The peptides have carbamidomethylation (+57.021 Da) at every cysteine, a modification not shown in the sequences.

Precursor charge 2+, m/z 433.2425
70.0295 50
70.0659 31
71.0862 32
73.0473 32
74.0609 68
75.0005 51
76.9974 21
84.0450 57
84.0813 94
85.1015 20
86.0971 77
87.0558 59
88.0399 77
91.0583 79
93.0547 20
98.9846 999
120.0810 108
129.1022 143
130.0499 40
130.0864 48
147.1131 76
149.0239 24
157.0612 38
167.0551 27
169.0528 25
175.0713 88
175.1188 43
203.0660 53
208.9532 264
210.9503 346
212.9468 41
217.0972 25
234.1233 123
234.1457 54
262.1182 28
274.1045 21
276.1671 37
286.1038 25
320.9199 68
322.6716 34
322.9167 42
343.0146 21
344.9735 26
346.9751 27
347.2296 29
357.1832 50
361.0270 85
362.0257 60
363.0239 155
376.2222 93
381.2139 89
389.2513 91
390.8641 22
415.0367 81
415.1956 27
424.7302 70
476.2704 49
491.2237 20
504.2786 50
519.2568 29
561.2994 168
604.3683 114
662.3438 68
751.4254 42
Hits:
1) NFKEISK (0.99)
Modifications: none
Molecular formula: C39H64N10O12
Monoisotopic mass: 864.4705 Da
Explained intensity: 25%
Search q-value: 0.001
Protein: DNA mismatch repair protein PMS1 (PMS1, P14242)
Position in protein: 619-625
Organism: Saccharomyces cerevisiae
Observed mass: 864.470 Da
Annotation: 84.0450 E-H2O immonium | 84.0813 K-NH3 immonium | 86.0971 L/I immonium | 87.0558 a1+ | 120.0810 F immonium | 129.1022 y1-H2O+ | 130.0864 y1-NH3+ | 147.1131 y1+ | 234.1233 a2+ | 234.1457 y2+ | 262.1182 b2+ | 347.2296 y3+ | 376.2222 y6++ | 424.7302 precursor-NH3++ | 476.2704 y4+ | 519.2568 b4+ | 604.3683 y5+

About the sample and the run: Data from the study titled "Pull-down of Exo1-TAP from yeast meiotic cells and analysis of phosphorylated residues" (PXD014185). Sample species: Saccharomyces cerevisiae. Experimental condition: strain: VBD2070; material: meiotic cells; genotype: ndt80 deletion, Exo1-TAP, inducible CDC5; treatment: CDC5 induction; time: 8 h 15 min in meiosis (1 h 15 min after CDC5 induction); medium: sporulation medium; extract: Exo1-TAP pull-down, excised gel band. The proteins were cleaved with trypsin. Setup: Q Exactive HF-X, HCD.